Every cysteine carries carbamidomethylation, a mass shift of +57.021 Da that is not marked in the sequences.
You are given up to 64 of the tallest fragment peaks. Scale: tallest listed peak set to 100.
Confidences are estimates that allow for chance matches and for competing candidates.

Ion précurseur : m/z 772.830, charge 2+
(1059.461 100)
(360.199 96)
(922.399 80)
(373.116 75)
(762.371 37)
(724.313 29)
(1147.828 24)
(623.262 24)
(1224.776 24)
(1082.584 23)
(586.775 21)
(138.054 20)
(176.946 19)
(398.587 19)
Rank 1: PCDLHCSTVDGQR (99%)
Calculated mass: 1543.6508 Da
Explained intensity: 78%
Cleavages seen: 6 of 12
Protein's organism: Mus musculus
Observed mass: 1543.645 Da
Stretches of unproven order: C2-D3, S7-D10, G11-R13
Peak annotations: 360.20 y3, 373.12 b3, 586.78 y10++, 623.26 b5, 724.31 y12++, 762.37 y7, 922.40 y8, 1059.46 y9

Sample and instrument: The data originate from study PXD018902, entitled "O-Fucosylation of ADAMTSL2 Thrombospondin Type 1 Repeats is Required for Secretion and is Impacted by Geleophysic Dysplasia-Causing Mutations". Origin (species): Mus musculus. Conditions of this sample: strain: HEK293T (expression host); material: purified recombinant ADAMTSL2-Myc-6xHis protein. The sample was digested using trypsin. Fragmentation: HCD; instrument: Q Exactive.